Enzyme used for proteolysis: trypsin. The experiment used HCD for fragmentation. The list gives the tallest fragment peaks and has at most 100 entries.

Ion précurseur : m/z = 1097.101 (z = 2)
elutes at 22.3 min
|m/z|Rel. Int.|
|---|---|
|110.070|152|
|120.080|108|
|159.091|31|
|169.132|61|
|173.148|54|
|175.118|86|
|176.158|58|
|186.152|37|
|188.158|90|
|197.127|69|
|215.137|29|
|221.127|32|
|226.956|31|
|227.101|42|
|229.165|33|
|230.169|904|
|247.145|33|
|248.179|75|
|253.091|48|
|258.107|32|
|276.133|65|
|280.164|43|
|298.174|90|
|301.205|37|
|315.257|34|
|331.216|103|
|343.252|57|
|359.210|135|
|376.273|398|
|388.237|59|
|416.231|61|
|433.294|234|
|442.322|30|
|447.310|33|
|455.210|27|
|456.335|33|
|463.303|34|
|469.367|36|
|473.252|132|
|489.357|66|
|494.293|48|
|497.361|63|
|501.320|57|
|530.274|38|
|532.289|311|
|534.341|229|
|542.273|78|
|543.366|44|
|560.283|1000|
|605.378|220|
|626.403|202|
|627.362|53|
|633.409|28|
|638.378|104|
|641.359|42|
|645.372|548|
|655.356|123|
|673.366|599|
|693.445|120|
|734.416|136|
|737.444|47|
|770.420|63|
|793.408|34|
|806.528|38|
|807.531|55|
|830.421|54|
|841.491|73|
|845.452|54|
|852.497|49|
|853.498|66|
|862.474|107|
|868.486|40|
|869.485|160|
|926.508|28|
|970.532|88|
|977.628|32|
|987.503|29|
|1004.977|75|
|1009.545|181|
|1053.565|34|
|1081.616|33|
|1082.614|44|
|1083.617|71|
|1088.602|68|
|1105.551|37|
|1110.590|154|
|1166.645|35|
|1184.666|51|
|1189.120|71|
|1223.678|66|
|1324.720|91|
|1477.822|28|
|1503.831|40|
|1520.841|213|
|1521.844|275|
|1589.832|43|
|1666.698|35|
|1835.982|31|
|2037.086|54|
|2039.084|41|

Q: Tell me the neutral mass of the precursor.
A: Using (m/z − 1.00728) × 2, the mass is 2192.187 Da.

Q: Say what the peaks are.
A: [(376.27, "y1"), (433.29, "y2"), (534.34, "y3"), (605.38, "y4"), (734.42, "y5"), (862.47, "y6"), (1009.55, "y7"), (1110.59, "y8"), (1223.68, "y9"), (1324.72, "y10"), (1520.84, "y12"), (359.21, "b1"), (416.23, "b2"), (473.25, "b3"), (560.28, "b4"), (673.37, "b5"), (770.42, "b6"), (869.49, "b7"), (970.53, "b8"), (1083.62, "b9"), (1184.67, "b10"), (845.45, "y6-NH3"), (542.27, "b4-H2O"), (655.36, "b5-H2O"), (1166.65, "b10-H2O"), (331.22, "a1"), (388.24, "a2"), (532.29, "a4"), (645.37, "a5"), (841.49, "a7"), (169.13, "int PV-CO"), (197.13, "int PV"), (215.14, "int TL"), (258.11, "int QE"), (276.13, "int FQ"), (280.16, "int SIP-H2O"), (298.17, "int SIP"), (120.08, "imm F"), (230.17, "intact tag"), (1521.84, "y12 M+1")]

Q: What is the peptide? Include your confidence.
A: [TMT6plex]-EGGSIPVTLTFQEATGK[TMT6plex], 99%

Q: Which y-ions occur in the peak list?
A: y1, y2, y3, y4, y5, y6, y7, y8, y9, y10 and y12.